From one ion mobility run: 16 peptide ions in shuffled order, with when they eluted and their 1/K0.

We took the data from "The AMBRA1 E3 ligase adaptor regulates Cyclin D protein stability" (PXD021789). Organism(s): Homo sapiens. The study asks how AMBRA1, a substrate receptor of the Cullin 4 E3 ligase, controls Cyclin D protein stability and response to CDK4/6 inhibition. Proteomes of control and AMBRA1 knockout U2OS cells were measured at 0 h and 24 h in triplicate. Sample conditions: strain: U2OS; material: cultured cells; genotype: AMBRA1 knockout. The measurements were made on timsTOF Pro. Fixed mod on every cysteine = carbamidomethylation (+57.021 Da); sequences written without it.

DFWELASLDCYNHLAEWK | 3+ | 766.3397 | 33.5 min | 0.947
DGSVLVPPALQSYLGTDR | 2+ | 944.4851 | 30.9 min | 1.146
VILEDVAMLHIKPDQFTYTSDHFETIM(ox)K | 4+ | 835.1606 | 28.4 min | 1.060
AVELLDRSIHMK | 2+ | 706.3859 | 20.7 min | 1.003
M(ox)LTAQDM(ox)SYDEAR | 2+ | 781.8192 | 9.1 min | 1.013
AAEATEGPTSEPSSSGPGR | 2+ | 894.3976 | 6.5 min | 1.056
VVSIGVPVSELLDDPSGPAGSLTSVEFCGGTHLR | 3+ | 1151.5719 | 34.4 min | 1.109
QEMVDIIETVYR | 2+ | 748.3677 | 26.7 min | 1.024
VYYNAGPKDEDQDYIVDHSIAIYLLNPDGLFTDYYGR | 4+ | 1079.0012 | 37.9 min | 1.006
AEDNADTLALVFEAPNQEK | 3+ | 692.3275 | 25.9 min | 0.972
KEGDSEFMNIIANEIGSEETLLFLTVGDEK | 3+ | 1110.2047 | 43.7 min | 1.108
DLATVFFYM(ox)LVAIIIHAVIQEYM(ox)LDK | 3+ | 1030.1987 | 47.5 min | 1.206
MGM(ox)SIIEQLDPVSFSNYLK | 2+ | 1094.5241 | 35.4 min | 1.247
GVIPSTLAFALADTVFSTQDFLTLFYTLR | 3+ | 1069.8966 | 47.2 min | 1.235
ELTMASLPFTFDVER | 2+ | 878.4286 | 32.7 min | 1.104
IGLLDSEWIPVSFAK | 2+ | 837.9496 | 34.7 min | 1.100